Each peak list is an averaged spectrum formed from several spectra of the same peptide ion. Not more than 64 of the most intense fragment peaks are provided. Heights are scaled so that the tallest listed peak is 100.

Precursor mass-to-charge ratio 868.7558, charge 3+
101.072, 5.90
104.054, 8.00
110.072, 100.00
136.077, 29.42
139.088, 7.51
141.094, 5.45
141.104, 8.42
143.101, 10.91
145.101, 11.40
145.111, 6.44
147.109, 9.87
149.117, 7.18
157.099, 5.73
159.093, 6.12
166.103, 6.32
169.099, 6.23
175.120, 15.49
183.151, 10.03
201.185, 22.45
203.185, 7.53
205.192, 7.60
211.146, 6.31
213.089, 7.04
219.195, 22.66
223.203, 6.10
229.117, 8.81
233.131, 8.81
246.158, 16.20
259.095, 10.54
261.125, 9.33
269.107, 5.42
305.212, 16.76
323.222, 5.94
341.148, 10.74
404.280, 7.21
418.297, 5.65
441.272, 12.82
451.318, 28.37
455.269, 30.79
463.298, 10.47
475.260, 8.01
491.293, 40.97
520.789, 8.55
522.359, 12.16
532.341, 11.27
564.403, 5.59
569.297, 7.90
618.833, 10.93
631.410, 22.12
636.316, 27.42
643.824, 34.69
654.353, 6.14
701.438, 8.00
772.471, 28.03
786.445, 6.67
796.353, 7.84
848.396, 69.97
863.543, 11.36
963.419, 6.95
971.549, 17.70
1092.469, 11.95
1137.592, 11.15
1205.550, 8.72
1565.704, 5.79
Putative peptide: (itraq8)-WPLAHMMDLLEDPDFNEAR, 0.99
Mods: an iTRAQ 8-plex tag on the N-terminus | Molecular formula: C109[13C]7H174N29[15N]O34S2 | Calculated mass: 2603.2455 Da | Explained intensity: 53% | Backbone bonds with an ion: 13 of 18 | Residues whose order the peaks leave open: P2-L3, M7-D8, P13-D14, F15-E17
Fragment assignments:
175.12  y1
246.16  y2
636.32  y5
848.40  y7
963.42  y8
1092.47  y9
1205.55  y10
491.29  b1
701.44  b3
772.47  b4
455.27  b5^2+
520.79  b6^2+
643.82  b8^2+
463.30  a1
183.15  internal PL-CO
211.15  internal PL
213.09  internal DP
229.12  internal DL
269.11  internal HM
104.05  imm. M
110.07  imm. H
159.09  imm. W
305.21  whole tag

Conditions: The sample analysed here came from Escherichia coli. Fragmented by HCD.